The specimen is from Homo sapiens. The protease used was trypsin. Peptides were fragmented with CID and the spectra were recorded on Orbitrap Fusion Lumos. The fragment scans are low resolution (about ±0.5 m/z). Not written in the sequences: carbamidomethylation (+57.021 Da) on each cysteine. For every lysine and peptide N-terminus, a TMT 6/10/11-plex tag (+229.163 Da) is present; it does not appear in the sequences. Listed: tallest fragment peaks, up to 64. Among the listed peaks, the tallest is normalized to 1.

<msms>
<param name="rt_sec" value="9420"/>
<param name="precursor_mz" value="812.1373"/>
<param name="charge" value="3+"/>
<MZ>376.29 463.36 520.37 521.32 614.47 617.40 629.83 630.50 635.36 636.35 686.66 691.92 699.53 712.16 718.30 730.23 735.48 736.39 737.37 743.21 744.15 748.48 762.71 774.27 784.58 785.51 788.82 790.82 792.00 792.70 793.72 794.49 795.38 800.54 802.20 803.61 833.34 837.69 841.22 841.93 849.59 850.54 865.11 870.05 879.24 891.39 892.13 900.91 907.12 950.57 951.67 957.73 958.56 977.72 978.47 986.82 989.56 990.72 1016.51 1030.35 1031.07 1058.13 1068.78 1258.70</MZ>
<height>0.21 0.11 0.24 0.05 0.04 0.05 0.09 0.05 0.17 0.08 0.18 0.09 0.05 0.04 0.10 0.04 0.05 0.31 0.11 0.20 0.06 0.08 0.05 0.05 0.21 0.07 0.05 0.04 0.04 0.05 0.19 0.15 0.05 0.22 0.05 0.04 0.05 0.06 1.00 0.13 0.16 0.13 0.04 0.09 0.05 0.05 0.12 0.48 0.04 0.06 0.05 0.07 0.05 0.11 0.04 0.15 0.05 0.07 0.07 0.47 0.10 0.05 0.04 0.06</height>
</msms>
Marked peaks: 376.29 -> y1 +K, 463.36 -> y2 +S, 520.37 -> y3 +G, 635.36 -> y4 +D, 736.39 -> y5 +T, 849.59 -> y6 +I, 950.57 -> y7 +T, 735.48 -> b4, 1258.70 -> b9, 629.83 -> b9(2+), 686.66 -> b10(2+) +I, 743.21 -> b11(2+) +I, 793.72 -> b12(2+) +T, 900.91 -> b14(2+) +IT, 986.82 -> b16(2+) +DG, 1030.35 -> b17(2+) +S, 617.40 -> y4-H2O, 784.58 -> b12-H2O(2+), 841.22 -> b13-H2O(2+), 977.72 -> b16-H2O(2+) or b6, 521.32 -> y3 13C, 636.35 -> y4 13C, 737.37 -> y5 13C
Candidate peptides:
1. NPFFLEPAIIITITDGSK	99%
Modified residues: only the fixed ones; Elemental formula: C109[13C]8H186N22[15N]2O31; Monoisotopic mass: 2433.3925 Da; Precursor mass error: -1.0 ppm; Share of listed intensity explained: 63%; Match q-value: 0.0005; Protein's organism: Homo sapiens; Order not shown by the fragments: N1-F4, L5-I9